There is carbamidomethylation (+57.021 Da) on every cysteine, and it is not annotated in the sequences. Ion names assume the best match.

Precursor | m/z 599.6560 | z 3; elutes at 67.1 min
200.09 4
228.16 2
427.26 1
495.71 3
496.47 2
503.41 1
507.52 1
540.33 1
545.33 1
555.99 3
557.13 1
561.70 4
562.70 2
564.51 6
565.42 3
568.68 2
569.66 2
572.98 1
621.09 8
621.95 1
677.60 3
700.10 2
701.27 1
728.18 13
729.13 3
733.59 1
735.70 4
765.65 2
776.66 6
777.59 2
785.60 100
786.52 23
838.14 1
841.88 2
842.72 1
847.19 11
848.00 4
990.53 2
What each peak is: 765.65 is y7, 990.53 is y9 +PQ, 495.71 is y9(2+), 564.51 is y10(2+) +H, 621.09 is y11(2+) +L, 677.60 is y12(2+) +L, 728.18 is y13(2+) +T, 785.60 is y14(2+) +D, 841.88 is y15(2+) +L, 228.16 is b2 +NL, 776.66 is y14-H2O(2+), 200.09 is a2
Assignment: NLDTLLHPQFDTAALK [almost certain, 99%]
Modified residues: none; Chemical formula: C81H129N21O25; Calculated mass: 1795.9468 Da; Matched intensity: 65%; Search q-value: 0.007

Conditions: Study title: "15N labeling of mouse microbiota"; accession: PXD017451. Sample details: organism: Mus musculus gut microbiota; material: stool; treatment: 15N-labelled diet; mixture: labelled sample plus unlabelled day 0 reference. The digest was prepared with trypsin. Instrument and fragmentation method: LTQ Orbitrap Elite, CID. Fragments were measured at unit resolution, so match them within 0.5 m/z.